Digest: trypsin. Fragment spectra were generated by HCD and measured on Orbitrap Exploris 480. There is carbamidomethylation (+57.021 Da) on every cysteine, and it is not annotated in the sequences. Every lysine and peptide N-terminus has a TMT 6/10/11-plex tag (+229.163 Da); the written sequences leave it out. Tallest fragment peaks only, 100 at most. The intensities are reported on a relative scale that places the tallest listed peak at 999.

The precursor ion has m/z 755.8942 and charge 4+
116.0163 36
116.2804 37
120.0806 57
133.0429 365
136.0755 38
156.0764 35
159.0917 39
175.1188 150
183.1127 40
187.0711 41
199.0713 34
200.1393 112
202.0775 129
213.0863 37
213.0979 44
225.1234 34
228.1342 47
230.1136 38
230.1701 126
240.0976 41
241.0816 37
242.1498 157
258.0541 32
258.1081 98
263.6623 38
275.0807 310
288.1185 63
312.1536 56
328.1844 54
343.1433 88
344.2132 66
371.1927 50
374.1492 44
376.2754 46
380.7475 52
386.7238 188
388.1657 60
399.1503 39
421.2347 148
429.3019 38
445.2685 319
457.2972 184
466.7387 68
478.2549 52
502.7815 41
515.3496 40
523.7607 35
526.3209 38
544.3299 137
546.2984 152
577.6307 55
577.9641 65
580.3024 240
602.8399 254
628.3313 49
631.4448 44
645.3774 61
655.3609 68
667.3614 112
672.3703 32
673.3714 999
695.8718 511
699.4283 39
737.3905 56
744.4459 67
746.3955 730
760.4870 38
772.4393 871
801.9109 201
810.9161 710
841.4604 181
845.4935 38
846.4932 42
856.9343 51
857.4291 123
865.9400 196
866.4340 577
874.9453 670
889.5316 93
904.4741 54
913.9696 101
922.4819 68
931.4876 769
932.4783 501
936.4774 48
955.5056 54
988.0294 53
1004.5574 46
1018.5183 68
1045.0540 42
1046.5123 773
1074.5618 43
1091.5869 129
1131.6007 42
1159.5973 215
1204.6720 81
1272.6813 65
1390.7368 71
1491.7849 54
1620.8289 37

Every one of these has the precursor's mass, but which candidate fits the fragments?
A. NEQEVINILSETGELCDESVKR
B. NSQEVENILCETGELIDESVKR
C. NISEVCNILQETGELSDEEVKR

It's C: NISEVCNILQETGELSDEEVKR.

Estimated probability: 99%
Peaks accounted for:
* 175.1188 = y1
* 631.4448 = y3
* 760.4870 = y4
* 380.7475 = y4^2+
* 889.5316 = y5
* 445.2685 = y5^2+
* 1004.5574 = y6
* 502.7815 = y6^2+
* 1091.5869 = y7
* 546.2984 = y7^2+
* 1204.6720 = y8
* 602.8399 = y8^2+
* 667.3614 = y9^2+
* 1390.7368 = y10
* 695.8718 = y10^2+
* 1491.7849 = y11
* 746.3955 = y11^2+
* 1620.8289 = y12
* 810.9161 = y12^2+
* 874.9453 = y13^2+
* 931.4876 = y14^2+
* 988.0294 = y15^2+
* 1045.0540 = y16^2+
* 344.2132 = b1
* 457.2972 = b2
* 544.3299 = b3
* 673.3714 = b4
* 772.4393 = b5
* 932.4783 = b6
* 1046.5123 = b7
* 1159.5973 = b8
* 1272.6813 = b9
* 515.3496 = y2-17
* 1074.5618 = y7-17
* 737.3905 = y11-18^2+
* 801.9109 = y12-18^2+
* 865.9400 = y13-18^2+
* 866.4340 = y13-17^2+
* 922.4819 = y14-18^2+
* 526.3209 = b3-18
* 655.3609 = b4-18
* 429.3019 = a2
* 645.3774 = a4
* 744.4459 = a5
* 904.4741 = a6
* 1018.5183 = a7
* 1131.6007 = a8
* 187.0711 = int(GE)
* 200.1393 = int(NI-28)
* 228.1342 = int(NI)
* 230.1136 = int(QE-28)
* 240.0976 = int(QE-18)
* 242.1498 = int(LQ)
* 258.1081 = int(QE)
* 275.0807 = int(CN)
* 288.1185 = int(ETG)
* 371.1927 = int(LQE)
* 374.1492 = int(VCN)
* 388.1657 = int(CNI)
* 133.0429 = imm(C(cam))
* 230.1701 = whole tag